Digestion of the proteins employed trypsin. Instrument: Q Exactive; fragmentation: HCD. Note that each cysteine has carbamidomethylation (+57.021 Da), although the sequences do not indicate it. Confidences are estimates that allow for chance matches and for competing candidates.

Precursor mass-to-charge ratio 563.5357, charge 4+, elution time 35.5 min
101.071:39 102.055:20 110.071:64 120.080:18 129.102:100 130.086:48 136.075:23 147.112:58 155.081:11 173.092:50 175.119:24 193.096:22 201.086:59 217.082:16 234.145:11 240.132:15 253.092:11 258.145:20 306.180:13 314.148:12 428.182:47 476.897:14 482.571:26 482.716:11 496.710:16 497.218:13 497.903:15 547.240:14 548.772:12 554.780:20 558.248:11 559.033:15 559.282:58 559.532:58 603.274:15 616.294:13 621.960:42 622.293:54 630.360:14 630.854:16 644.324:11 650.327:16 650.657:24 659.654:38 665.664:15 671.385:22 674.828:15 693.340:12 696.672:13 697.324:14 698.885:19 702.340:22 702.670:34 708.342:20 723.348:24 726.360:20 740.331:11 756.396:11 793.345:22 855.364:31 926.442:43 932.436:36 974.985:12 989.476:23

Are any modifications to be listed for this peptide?
No, there is none to report.

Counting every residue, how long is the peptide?
Length: 19 residues.

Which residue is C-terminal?
Lysine, symbol K.

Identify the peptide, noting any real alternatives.
REESTHDHTIERPAFGIQK - very high

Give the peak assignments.
147.112: y1, 306.180: y8^3+, 630.360: y11^2+, 698.885: y12^2+, 756.396: y13^2+, 603.274: b5, 740.331: b6, 855.364: b7, 428.182: b7^2+, 496.710: b8^2+, 547.240: b9^2+, 497.903: b12^3+, 932.436: b16^2+, 621.960: b16^3+, 659.654: b17^3+, 702.340: b18^3+, 129.102: y1-H2O, 130.086: y1-NH3, 258.145: y2-NH3, 974.985: y17-NH3^2+, 559.033: p-H2O^4+, 559.282: p-NH3^4+, 101.071: immonium Q, 102.055: immonium E, 110.071: immonium H, 120.080: immonium F, 559.532: p-NH3^4+ isotope, 622.293: b16^3+ isotope, 702.670: b18^3+ isotope

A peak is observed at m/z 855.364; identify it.
Peak m/z 855.364 -> b7: the first 7 residues (REESTHD), charge 1+.